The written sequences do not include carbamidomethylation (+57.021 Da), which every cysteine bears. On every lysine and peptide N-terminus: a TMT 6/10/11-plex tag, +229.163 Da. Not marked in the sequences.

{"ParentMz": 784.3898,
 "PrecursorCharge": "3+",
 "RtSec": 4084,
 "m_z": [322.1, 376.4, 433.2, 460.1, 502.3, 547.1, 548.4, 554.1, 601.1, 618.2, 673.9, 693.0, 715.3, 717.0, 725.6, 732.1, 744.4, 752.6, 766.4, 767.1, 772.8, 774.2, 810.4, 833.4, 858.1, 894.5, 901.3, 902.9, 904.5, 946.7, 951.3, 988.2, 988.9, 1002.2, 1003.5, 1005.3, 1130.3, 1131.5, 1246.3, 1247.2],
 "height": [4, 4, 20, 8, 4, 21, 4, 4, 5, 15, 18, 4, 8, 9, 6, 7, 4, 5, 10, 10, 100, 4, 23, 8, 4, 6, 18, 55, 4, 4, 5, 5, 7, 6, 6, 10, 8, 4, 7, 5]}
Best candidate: TEPSAWTQDTGDTNANGK (0.99)
PTMs: only the fixed ones
From protein: Protein LYRIC (Mtdh, Q80WJ7)
Precursor neutral mass: 2350.148 Da
Order taken from the database: T1-E2, P3-A5, T7-Q8, G11-D12, G17-K18
Peak labels: y2 433.2, y3 547.1, y4 618.2, y6 833.4, y8 1005.3, y9++ 554.1, y12++ 725.6, b2 460.1, b5 715.3, b6 901.3, b8 1130.3, b10++ 673.9, b13++ 810.4, b15++ 902.9, y4-NH3 601.1, y12-H2O++ 717.0

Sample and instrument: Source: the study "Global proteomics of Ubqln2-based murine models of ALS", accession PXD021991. Species listed for the study: Homo sapiens and Mus musculus. The sample: material: hippocampus; tmt channels: Ubqln2 knockout and wild type littermates mixed; method: TMT10-plex SPS-MS3, Orbitrap Fusion; fraction: 11. The sample was digested using trypsin. Fragmentation method: CID. Fragment m/z values are accurate only to about 0.5.